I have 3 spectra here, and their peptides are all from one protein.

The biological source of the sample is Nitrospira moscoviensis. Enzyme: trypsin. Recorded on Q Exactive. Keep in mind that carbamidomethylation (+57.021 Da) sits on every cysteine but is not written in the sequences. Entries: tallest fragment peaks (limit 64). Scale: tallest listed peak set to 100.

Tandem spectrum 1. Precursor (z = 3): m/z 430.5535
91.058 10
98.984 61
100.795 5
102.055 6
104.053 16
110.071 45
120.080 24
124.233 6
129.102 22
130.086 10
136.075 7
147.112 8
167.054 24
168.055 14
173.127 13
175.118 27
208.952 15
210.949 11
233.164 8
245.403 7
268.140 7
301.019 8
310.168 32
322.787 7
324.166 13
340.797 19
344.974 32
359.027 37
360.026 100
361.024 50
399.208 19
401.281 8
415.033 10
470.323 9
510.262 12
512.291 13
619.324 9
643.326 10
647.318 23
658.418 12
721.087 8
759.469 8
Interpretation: (pyro)-QRLEHMLHSR
Certainty: secure
Peak identities: 102.06 imm(E); 104.05 imm(M); 110.07 imm(H); 175.12 y1; 268.14 b2; 324.17 b5^2+; 399.21 y3; 510.26 b4; 512.29 y4; 619.32 a5; 643.33 y5; 647.32 b5

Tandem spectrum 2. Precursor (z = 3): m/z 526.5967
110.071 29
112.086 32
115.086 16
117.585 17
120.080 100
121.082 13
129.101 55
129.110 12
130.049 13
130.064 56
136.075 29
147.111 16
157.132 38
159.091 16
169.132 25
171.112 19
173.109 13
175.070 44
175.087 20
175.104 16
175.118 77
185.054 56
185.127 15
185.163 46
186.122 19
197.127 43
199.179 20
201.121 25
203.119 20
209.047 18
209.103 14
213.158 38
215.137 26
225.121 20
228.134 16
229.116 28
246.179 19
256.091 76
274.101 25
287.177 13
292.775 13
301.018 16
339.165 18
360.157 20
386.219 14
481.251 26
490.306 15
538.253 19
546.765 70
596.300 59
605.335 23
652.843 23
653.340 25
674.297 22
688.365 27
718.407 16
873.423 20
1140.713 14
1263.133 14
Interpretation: DSALVMAAMDELRR
Certainty: secure
Peak identities: 112.09 imm(R-NH3); 175.07 a2; 175.12 y1; 185.05 b2-H2O; 256.09 b3-H2O; 274.10 b3; 287.18 y4^2+; 481.25 y8^2+; 538.25 y9-NH3^2+; 546.77 y9^2+; 596.30 y10^2+; 652.84 y11^2+; 653.34 y11^2+ M+1; 688.37 y5; 873.42 y7-NH3

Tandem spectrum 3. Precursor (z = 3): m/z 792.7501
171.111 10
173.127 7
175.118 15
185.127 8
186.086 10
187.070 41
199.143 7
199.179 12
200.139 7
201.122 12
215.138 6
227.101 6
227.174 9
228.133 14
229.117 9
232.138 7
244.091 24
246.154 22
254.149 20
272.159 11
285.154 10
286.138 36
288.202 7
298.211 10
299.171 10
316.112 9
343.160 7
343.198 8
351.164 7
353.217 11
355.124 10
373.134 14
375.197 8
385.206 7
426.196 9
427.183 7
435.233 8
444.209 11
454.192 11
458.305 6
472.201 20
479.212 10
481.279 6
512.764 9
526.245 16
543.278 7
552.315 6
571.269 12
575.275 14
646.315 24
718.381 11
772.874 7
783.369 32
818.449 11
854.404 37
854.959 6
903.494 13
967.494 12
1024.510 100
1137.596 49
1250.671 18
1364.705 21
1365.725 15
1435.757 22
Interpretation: VGEGEVVATVANLIGLAHAAEEAR
Certainty: secure
Peak identities: 171.11 VA internal; 173.13 TV-CO internal; 175.12 y1; 185.13 LA internal; 186.09 AN internal; 187.07 GE internal; 199.14 VV internal; 199.18 LI-CO internal; 200.14 NL-CO internal; 201.12 TV internal; 227.17 LI internal; 228.13 NL internal; 229.12 EV internal; 244.09 GEG internal; 246.15 y2; 254.15 VAT-H2O internal; 272.16 VAT internal; 285.15 VAN internal; 286.14 b3; 299.17 ANL internal; 316.11 EGE internal; 343.16 b4; 343.20 ATVA internal; 373.13 GEGE internal; 375.20 y3; 385.21 GEVV internal; 444.21 a5; 454.19 b5-H2O; 472.20 b5; 512.76 y10^2+; 543.28 a6; 571.27 b6; 575.28 y5; 646.32 y6; 718.38 y14^2+; 783.37 y7; 854.40 y8; 903.49 y18^2+; 967.49 y9; 1024.51 y10; 1137.60 y11; 1250.67 y12; 1435.76 y14

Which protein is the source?
Endonuclease MutS2 (mutS, A0A0K2GA17).

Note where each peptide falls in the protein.
DSALVMAAMDELRR (101-114), QRLEHMLHSR (180-189), VGEGEVVATVANLIGLAHAAEEAR (686-709).

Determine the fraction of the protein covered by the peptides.
Coverage by residue: 48 of 809 (6%).